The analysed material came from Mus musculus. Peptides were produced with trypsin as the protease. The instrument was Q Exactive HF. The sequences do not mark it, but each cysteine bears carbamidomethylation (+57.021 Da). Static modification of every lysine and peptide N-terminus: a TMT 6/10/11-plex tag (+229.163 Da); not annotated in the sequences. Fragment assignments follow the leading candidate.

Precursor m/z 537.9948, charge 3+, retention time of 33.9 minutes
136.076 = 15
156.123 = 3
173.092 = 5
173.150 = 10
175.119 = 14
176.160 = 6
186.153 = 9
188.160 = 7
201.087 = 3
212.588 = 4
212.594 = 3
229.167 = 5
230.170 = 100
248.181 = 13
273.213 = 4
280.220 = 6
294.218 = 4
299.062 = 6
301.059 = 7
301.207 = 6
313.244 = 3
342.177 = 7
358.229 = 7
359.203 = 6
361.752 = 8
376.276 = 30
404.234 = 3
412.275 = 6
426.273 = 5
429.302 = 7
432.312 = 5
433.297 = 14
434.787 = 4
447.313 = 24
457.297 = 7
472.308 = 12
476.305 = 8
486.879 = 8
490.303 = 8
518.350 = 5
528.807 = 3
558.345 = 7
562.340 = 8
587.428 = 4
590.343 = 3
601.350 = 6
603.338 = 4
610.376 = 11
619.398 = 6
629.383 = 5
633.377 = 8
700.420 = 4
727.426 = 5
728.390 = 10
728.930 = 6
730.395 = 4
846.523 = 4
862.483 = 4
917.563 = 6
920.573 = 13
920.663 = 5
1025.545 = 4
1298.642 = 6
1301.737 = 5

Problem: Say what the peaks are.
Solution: y(1)+ at 376.276 | y(2)+ at 433.297 | y(3)+ at 562.340 | y(4)+ at 633.377 | y(6)+ at 862.483 | y(7)+ at 1025.545 | b(1)+ at 587.428 | b(1)++ at 294.218 | b(3)++ at 426.273 | b(4)++ at 490.303 | b(6)++ at 590.343 | immonium Y at 136.076 | cleaved tag at 230.170

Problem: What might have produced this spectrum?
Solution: KYTQAEGK
Estimated confidence: 99%
Could also be: nothing close

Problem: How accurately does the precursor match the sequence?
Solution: Against the calculated m/z of 537.9940, the error is +1.6 ppm.

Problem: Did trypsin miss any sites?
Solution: 1, after K1.